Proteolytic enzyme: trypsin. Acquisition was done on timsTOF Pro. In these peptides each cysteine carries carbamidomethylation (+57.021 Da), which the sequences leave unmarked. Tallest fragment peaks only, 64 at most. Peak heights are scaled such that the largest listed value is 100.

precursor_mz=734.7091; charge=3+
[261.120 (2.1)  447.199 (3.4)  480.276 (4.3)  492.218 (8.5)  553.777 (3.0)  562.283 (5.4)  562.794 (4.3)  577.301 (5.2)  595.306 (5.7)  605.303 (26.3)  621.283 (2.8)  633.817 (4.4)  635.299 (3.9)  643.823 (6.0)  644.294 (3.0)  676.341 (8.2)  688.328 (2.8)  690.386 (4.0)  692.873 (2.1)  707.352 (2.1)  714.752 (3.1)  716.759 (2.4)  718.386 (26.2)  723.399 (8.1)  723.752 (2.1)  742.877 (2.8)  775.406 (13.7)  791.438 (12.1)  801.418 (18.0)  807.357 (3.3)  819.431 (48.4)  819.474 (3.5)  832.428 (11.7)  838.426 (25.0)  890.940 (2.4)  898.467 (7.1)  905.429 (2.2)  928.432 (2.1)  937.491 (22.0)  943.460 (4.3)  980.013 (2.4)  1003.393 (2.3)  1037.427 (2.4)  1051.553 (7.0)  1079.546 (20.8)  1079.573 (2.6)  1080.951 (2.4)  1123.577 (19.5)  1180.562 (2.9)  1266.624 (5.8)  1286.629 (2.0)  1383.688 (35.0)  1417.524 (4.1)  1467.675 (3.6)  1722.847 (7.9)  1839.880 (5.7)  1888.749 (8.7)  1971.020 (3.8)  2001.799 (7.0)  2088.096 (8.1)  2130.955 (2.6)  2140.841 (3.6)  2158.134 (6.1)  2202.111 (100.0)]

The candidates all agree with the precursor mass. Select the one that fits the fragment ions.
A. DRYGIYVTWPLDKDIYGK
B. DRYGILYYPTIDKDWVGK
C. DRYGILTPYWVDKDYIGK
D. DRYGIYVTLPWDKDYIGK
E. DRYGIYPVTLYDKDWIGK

C fits best. Totals of matched b and y ions: 7 for A, 4 for B, 18 for C, 8 for D and 3 for E.

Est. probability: 0.99
Annotated peaks:
480.276  y(4)+
595.306  y(5)+
723.399  y(6)+
838.426  y(7)+
937.491  y(8)+
1123.577  y(9)+
562.283  y(9)++
1286.629  y(10)+
643.823  y(10)++
1383.688  y(11)+
742.877  y(12)++
492.218  b(4)+
605.303  b(5)+
718.386  b(6)+
819.431  b(7)+
1079.546  b(9)+
1722.847  b(14)+
943.460  b(15)++
577.301  y(5)-H2O+
553.777  y(9)-NH3++
635.299  y(10)-NH3++
801.418  b(7)-H2O+
898.467  b(8)-H2O+
690.386  a(6)+
791.438  a(7)+
1051.553  a(9)+
2202.111  parent+
261.120  int(PY)
447.199  int(PYW)